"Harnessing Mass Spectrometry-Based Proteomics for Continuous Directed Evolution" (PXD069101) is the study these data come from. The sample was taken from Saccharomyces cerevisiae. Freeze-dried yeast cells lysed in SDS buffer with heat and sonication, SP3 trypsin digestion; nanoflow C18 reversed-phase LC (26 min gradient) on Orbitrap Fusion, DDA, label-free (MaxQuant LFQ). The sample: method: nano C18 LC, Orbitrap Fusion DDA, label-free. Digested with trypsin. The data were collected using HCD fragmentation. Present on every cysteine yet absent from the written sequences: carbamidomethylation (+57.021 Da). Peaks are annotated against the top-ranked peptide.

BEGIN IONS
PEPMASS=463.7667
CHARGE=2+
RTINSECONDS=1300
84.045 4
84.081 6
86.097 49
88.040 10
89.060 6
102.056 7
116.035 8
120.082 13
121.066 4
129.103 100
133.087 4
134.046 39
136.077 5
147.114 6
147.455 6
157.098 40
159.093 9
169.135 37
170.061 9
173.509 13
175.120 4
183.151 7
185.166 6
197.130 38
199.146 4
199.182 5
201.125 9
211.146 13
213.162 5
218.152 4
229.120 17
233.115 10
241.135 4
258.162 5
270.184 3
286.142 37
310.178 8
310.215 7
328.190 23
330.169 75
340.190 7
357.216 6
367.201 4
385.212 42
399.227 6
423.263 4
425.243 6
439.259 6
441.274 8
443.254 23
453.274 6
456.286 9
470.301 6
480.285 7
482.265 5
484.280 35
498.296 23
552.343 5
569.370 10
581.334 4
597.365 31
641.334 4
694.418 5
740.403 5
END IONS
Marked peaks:
134.05 → y1 +D
233.12 → y2 +V
330.17 → y3 +P
443.25 → y4 +L
157.10 → b2 +GV
286.14 → b3 +E
385.21 → b4 +V
484.28 → b5 +V
597.37 → b6 +L
694.42 → b7 +P
116.04 → y1-H2O
425.24 → y4-H2O
367.20 → b4-H2O
129.10 → a2
357.22 → a4
456.29 → a5
569.37 → a6
169.14 → int PV-CO
183.15 → int LP-CO
185.17 → int VL-CO
197.13 → int PV
199.15 → int VV
201.13 → int VE-CO
211.15 → int LP
213.16 → int VL
229.12 → int VE
310.18 → int VEV-H2O
310.22 → int VLP
328.19 → int VEV
441.27 → int EVVL
84.05 → imm. E-H2O
86.10 → imm. L/I
88.04 → imm. D
102.06 → imm. E
Proposed peptides:
1. GVEVVLPVD (prob. 99%)
Monoisotopic mass: 925.5120 Da | Matched intensity: 79% | Backbone bonds with an ion: 7 of 8 | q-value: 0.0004 | Protein match: Phosphoglycerate kinase (PGK1, P00560) | Residues: 275-283 | Organism: Saccharomyces cerevisiae | Observed mass: 925.519 Da | Order not fixed by the main ion series: G1-V2